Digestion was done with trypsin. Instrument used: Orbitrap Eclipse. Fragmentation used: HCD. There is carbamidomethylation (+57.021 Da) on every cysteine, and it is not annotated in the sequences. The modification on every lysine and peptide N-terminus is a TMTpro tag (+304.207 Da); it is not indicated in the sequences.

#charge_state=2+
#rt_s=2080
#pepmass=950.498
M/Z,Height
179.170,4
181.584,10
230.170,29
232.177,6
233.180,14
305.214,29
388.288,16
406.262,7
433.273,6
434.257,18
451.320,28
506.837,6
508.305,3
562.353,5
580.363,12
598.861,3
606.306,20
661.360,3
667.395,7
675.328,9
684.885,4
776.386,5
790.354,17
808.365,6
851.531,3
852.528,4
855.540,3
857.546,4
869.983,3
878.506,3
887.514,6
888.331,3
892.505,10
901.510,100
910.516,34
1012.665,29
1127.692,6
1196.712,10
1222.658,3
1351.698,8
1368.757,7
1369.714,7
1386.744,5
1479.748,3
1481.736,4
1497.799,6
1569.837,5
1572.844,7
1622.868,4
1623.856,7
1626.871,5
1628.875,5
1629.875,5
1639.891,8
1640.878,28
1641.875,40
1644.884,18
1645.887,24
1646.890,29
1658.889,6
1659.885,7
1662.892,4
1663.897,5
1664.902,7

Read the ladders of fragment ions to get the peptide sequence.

For the precursor at m/z 950.498 in charge state 2+, the neutral mass is 1898.981 Da.

Stepping through the y ions from the C-terminus, beginning from water plus a proton (19.018):
y1 451.320: +432.302 = K(+304.21)
y2 580.363: +129.043 = E
y3 1012.665: +432.302 = K(+304.21)
y4 1127.692: +115.027 = D
Final y -> MH+: 772.30 = an unresolved gap

Take a proton (1.007) as the start and read the b series from the N-terminus:
b1 434.257: +433.250 = E with the terminal +304.21
b3 606.306: +172.049 = a gap, perhaps D + G
b(n) 888.331: +282.025 = an unresolved gap
From the end of the b ladder to the whole peptide (MH+, less water): 993.65 = an unresolved gap

From b 606.306, y 1127.692 and the neutral mass: 167.00 = S(+79.97)

From these steps alone: E<172.049>S(ph)DKEK.

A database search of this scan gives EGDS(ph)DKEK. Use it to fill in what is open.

The gap of 172.049 is GD, calculated 172.048.
Peptide mass: 1898.981 Da (calculated).

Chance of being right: 0.99
Ion assignments: cleaved tag 305.214; a1 406.262; b1 434.257; y1 451.320; y2-H2O 562.353; y2 580.363; y5-H3PO4^2 598.861; b3 606.306; b4-H3PO4 675.328; y7-H3PO4^2 684.885; b5-H3PO4 790.354; b5 888.331; precursor-H3PO4^2 901.510; y3 1012.665; y4 1127.692; y5-H3PO4 1196.712; b6-H3PO4 1222.658; b7-H3PO4 1351.698; y7-H3PO4 1368.757